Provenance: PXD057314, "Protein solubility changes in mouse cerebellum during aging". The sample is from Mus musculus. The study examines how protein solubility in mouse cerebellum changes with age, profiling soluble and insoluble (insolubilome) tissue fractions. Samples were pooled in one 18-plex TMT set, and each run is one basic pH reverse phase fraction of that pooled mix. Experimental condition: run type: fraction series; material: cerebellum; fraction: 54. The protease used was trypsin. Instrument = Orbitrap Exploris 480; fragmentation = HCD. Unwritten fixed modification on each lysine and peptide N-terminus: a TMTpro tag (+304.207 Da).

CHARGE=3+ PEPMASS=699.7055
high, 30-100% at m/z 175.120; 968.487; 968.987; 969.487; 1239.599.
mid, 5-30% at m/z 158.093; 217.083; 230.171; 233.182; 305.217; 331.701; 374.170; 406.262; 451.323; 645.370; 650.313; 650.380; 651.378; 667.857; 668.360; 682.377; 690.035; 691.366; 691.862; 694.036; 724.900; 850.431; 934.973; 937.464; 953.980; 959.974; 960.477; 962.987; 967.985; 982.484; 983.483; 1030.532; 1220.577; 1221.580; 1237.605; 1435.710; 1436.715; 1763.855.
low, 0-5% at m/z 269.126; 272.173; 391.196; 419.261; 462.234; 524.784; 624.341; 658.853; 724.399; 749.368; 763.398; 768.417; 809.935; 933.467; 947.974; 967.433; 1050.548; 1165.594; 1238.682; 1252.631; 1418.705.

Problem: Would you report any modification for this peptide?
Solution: No reportable modification.

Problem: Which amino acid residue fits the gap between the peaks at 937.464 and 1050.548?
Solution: The observed gap, 113.084, agrees with the residue mass of leucine or isoleucine (L/I), 113.084.

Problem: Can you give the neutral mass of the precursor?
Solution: 2096.095 Da, from (m/z − 1.00728) × 3.

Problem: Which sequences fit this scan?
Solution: GGSRPSSNLSSLSTASER - almost certain

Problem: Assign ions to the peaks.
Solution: y1 = 175.120; y14 iso1 = 1436.715; y14 = 1435.710; y9 = 937.464; b4-NH3 = 645.370; y1-NH3 = 158.093; y3-NH3 = 374.170; y8 = 850.431; y6 = 650.313; intact tag = 305.217; b11++ = 667.857; b4++ = 331.701; b12++ iso1 = 724.900; b8-NH3 = 1030.532; y7 = 763.398; y10 = 1050.548; b11-H2O++ = 658.853; y3 = 391.196; b12++ = 724.399; b10++ = 624.341; y4 = 462.234; b2 = 419.261

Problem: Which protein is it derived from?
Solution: Bromodomain-containing protein 9 (Brd9, Q3UQU0), residues 541 to 558.

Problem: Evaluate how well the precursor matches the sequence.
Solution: Theory gives m/z 699.7000; the error is then +7.8 ppm.

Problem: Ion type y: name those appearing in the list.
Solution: y1, y3, y4, y6, y7, y8, y9, y10 and y14.